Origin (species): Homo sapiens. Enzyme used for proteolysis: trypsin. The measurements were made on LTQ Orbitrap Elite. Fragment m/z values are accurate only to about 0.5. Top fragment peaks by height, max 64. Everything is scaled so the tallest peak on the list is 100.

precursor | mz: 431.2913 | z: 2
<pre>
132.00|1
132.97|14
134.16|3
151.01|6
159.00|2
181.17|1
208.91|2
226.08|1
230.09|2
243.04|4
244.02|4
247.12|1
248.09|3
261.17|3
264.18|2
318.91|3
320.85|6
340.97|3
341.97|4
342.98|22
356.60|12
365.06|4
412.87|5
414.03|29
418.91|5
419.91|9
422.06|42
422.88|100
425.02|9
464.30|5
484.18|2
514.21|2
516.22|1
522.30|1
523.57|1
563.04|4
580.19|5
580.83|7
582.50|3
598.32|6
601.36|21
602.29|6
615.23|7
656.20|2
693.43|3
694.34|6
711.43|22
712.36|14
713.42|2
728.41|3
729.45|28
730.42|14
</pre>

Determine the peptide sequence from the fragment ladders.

A neutral mass of 860.568 Da follows from the precursor at m/z 431.2913 with charge 2+.

We read the y series from the C-terminus, starting from water plus a proton (19.018):
y(n) 151.01: +131.99 = a gap that this step does not resolve
y(n) 264.18: +113.17 = L/I
y(n) 464.30: +200.12 = a gap that may be A + E, or C + P, or L/I + S, or T + V (this step gives no order)
y(n) 601.36: +137.06 = H
y(n) 729.45: +128.09 = K/Q
Intact peptide (MH+) less the final y ion: 132.13 = a gap that this step does not resolve

b ions, from the N-terminus, starting at a proton (1.007):
b2 261.17: +260.16 = a gap that may be E + M, or F + L/I, or L/I + M(+15.99), or P + Y (this step gives no order)
b(n) 598.32: +337.15 = a gap that this step does not resolve
b(n) 711.43: +113.11 = L/I
Remainder from the last b ion to MH+ minus water: 132.13 = a gap that this step does not resolve

Combined: <gap 132.13>(K/Q)H<gap 200.12>L<gap 131.99>. These steps give only the mass of each gap. Leu and Ile weigh the same, so both are written L.

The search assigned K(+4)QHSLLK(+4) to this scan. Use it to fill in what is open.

132.13 = K(+4) (calculated 132.120)
200.12 = SL (calculated 200.116)
131.99 = K(+4) (calculated 132.120)
Calculated mass 860.568 Da; observed 860.568 Da.

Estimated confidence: 99%
Assignments: precursor-H2O²⁺ (422.06); y6 (729.45); b6 (711.43); y5 (601.36); y6+i (730.42); b6-NH3 (694.34); y1 (151.01); b5 (598.32); y5+i (602.29); y4 (464.30); b2 (261.17); b6-H2O (693.43); y2 (264.18)